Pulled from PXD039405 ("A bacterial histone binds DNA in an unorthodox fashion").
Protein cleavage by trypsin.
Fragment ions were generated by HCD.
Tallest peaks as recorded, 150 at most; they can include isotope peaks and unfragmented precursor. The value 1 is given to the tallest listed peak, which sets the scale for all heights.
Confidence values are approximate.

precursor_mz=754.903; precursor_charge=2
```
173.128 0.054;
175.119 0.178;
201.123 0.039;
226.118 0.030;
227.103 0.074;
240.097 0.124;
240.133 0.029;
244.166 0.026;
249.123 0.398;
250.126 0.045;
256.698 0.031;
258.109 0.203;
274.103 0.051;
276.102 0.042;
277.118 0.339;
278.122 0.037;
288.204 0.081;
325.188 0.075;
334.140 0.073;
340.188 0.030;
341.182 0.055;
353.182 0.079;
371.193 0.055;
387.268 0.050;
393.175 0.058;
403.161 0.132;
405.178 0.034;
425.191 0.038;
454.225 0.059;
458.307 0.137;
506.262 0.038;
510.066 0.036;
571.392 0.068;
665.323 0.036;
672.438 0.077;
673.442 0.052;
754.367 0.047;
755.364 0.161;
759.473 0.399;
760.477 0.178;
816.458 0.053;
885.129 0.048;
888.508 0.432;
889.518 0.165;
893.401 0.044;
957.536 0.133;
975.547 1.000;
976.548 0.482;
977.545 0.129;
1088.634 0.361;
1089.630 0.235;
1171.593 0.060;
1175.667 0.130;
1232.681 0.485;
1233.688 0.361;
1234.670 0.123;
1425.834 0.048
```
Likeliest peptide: FEGSLSESTLAVLR
P(correct): 0.99
Theoretical neutral mass: 1507.7882 Da
Bond coverage: 12 of 13
Protein: Component of the Tol biopolymer transport system (Bd2053, Q6MLF8)
Position in protein: 585-598
Taxon: Bdellovibrio bacteriovorus
Observed mass: 1507.791 Da
Residues the ladder does not order: F1-E2
What each peak is:
173.128,int(SL-28)
175.119,y1
201.123,int(SL)
249.123,a2
250.126,a2 13C
274.103,int(EGS)
277.118,b2
278.122,b2 13C
288.204,y2
334.140,b3
387.268,y3
403.161,b4-18
458.307,y4
571.392,y5
672.438,y6
673.442,y6 13C
759.473,y7
760.477,y7 13C
888.508,y8
889.518,y8 13C
957.536,y9-18
975.547,y9
976.548,y9 13C
977.545,y9 13C2
1088.634,y10
1089.630,y10 13C
1175.667,y11
1232.681,y12
1233.688,y12 13C